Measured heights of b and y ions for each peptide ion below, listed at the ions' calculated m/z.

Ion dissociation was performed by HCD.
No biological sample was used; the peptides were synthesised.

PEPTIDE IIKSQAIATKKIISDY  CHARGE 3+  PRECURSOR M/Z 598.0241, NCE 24
182.08 26 y1
227.18 21 b2
297.11 11 y2
591.88 11 b11 2+
641.40 5 b6
704.97 11 b13 2+
719.40 32 y13 2+
783.45 100 y14 2+
806.00 5 b15 2+
839.99 16 y15 2+

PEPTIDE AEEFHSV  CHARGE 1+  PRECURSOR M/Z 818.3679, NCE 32
201.09 32 b2
205.12 5 y2
330.13 45 b3
342.18 100 y3
477.20 9 b4
489.25 17 y4
614.26 66 b5
618.29 9 y5
701.29 40 b6
747.33 3 y6

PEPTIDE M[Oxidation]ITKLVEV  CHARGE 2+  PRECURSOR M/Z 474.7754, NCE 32
118.09 100 y1
247.13 18 y2
261.13 38 b2
346.20 4 y3
362.17 31 b3
416.24 20 b7 2+
490.27 40 b4
587.38 5 y5
603.35 53 b5
688.42 47 y6
702.42 38 b6
801.51 5 y7
831.46 22 b7

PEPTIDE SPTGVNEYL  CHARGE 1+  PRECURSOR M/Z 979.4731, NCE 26
132.10 1 y1
185.09 5 b2
286.14 4 b3
295.17 10 y2
343.16 24 b4
442.23 69 b5
538.25 19 y4
556.27 32 b6
637.32 3 y5
685.32 100 b7
694.34 5 y6
795.39 9 y7
848.38 69 b8
892.44 11 y8

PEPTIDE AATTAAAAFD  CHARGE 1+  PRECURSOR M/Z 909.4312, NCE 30
244.13 34 b3
281.11 42 y2
345.18 25 b4
416.21 59 b5
487.25 96 b6
558.29 100 b7
629.33 23 b8

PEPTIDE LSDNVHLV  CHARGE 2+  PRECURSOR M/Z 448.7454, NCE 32
118.09 30 y1
201.12 29 b2
231.17 25 y2
316.15 3 b3
333.66 4 b6 2+
368.23 86 y3
430.19 4 b4
467.30 9 y4
529.26 4 b5
581.34 18 y5
666.32 61 b6
696.37 38 y6
783.40 100 y7

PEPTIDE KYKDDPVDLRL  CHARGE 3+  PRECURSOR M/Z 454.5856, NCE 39
132.10 5 y1
288.20 56 y2
292.17 13 b2
325.66 6 b5 2+
356.72 4 y6 2+
374.19 2 b6 2+
401.29 100 y3
420.26 3 b3
516.31 58 y4
535.29 5 b4
615.38 15 y5
650.31 6 b5
712.44 28 y6
747.37 1 b6
827.46 2 y7
942.49 2 y8

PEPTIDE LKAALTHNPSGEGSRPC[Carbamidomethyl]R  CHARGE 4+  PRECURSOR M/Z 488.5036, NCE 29
175.12 1 y1
242.19 10 b2
313.22 1 b3
366.68 5 y6 2+
368.17 7 y10 3+
368.23 4 b7 2+
425.25 10 b8 2+
432.20 4 y3
451.87 10 y12 3+
459.71 3 y8 2+
485.56 10 y13 3+
503.23 5 y9 2+
523.25 9 y14 3+
546.93 15 y15 3+
551.76 73 y10 2+
570.61 100 y16 3+
598.39 1 b6
608.78 30 y11 2+
613.31 22 y17 3+
677.31 15 y12 2+
727.83 13 y13 2+
735.45 2 b7
784.37 4 y14 2+
819.89 1 y15 2+

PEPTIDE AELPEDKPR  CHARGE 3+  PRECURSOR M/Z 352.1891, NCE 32
175.12 8 y1
201.09 18 b2
272.17 21 y2
314.17 3 b3
322.67 2 y5 2+
371.20 100 y6 2+
400.27 45 y3
427.74 4 y7 2+
515.29 44 y4
644.34 67 y5
741.39 50 y6

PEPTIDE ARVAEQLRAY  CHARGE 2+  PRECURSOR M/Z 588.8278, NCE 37
182.08 31 y1
228.15 25 b2
253.12 14 y2
327.21 6 b3
328.18 14 b6 2+
398.25 12 b4
409.22 13 y3
462.77 81 b8 2+
498.29 9 b9 2+
522.30 11 y4
527.29 44 b5
553.31 8 y9 2+
650.36 35 y5
655.35 66 b6
768.44 26 b7
779.40 38 y6
850.44 99 y7
949.51 100 y8

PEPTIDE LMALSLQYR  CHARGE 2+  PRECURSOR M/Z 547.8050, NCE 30
175.12 4 y1
245.13 32 b2
316.17 22 b3
338.18 3 y2
466.24 6 y3
579.32 11 y4
666.36 47 y5
779.44 31 y6
850.48 100 y7
981.52 14 y8

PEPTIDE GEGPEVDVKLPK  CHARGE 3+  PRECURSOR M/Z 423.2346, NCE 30
147.11 22 y1
187.07 97 b2
243.18 3 y4 2+
244.09 10 b3
244.17 100 y2
292.71 66 y5 2+
350.22 10 y6 2+
357.25 43 y3
399.76 13 y7 2+
464.28 10 y8 2+
485.34 29 y4
512.81 55 y9 2+
541.32 70 y10 2+
584.41 24 y5
699.44 67 y6
798.51 48 y7
927.55 38 y8

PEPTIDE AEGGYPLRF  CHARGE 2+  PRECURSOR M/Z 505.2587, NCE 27
166.09 65 y1
201.09 35 b2
258.11 4 b3
266.67 5 y4 2+
315.13 4 b4
322.19 2 y2
435.27 2 y3
478.19 3 b5
532.32 61 y4
695.39 9 y5
752.41 9 y6
809.43 100 y7
938.47 3 y8